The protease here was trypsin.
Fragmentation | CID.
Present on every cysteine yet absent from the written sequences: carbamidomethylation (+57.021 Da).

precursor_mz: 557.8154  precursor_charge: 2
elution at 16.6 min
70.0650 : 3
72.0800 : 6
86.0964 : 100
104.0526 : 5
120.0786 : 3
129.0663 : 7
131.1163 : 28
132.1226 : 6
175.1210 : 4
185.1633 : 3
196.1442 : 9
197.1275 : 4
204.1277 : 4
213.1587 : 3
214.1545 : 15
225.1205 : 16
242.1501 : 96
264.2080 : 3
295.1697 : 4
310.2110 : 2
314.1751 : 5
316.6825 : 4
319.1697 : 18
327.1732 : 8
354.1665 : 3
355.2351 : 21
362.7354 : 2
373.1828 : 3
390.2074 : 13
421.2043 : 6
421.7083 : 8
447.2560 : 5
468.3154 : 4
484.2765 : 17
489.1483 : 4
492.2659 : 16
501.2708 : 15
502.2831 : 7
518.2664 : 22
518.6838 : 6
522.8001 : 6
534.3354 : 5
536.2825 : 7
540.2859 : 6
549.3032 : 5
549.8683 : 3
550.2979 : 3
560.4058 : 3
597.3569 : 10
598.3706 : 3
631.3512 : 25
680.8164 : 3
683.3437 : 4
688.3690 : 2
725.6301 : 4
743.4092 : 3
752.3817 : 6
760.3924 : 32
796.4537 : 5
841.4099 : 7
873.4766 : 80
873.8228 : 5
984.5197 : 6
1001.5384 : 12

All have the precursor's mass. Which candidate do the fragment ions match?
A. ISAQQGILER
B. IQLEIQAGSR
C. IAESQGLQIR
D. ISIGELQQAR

B
In terms of matched b and y ions, the counts are 3 for A, 14 for B, 4 for C and 4 for D.

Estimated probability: 0.99
Fragment matches: 86.0964 [imm. L/I]; 242.1501 [b2]; 873.4766 [y8]; 760.3924 [y7]; 631.3512 [y6]; 518.2664 [y5]; 355.2351 [b3]; 319.1697 [y3]; 484.2765 [b4]; 225.1205 [b2-NH3]; 492.2659 [y9-H2O 2+]; 501.2708 [y9 2+]; 214.1545 [a2]; 390.2074 [y4]; 1001.5384 [y9]; 597.3569 [b5]; 129.0663 [internal AG]; 984.5197 [y9-NH3]; 796.4537 [b7]; 549.3032 [parent-NH3 2+]; 175.1210 [y1]; 373.1828 [y4-NH3]